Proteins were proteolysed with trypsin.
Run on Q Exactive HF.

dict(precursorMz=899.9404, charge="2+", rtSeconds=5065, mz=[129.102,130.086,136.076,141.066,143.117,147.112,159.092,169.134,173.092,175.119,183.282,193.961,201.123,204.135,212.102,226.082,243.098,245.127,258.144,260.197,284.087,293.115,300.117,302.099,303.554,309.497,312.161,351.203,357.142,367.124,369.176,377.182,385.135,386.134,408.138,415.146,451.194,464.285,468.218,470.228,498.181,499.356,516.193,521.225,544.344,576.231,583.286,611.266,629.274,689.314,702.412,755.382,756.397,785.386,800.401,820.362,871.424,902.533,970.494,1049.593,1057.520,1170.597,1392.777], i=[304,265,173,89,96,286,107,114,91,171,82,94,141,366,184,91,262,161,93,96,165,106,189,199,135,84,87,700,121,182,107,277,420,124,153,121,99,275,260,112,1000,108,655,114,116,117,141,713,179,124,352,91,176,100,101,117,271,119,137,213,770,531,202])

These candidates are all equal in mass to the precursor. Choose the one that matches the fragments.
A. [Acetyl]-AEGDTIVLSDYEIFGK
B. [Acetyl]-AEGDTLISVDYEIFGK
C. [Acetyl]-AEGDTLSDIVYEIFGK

Option: B; peptide: [Acetyl]-AEGDTLISVDYEIFGK.

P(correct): 0.99
Identified fragments: b5-H2O 498.181, y9 1057.520, b6-H2O 611.266, y3 351.203, b5 516.193, y10 1170.597, y2 204.135, y1-H2O 129.102, y1 147.112, y4 464.285, y7 871.424, y1-NH3 130.086, b2 243.098, int(EGD) 302.099, b3 300.117, b6 629.274, y6 756.397, imm. Y 136.076, int(EGD-H2O) 284.087, int(DYE) 408.138, int(IS) 201.123, y8 970.494, b4 415.146, int(DYEI) 521.225, int(YE) 293.115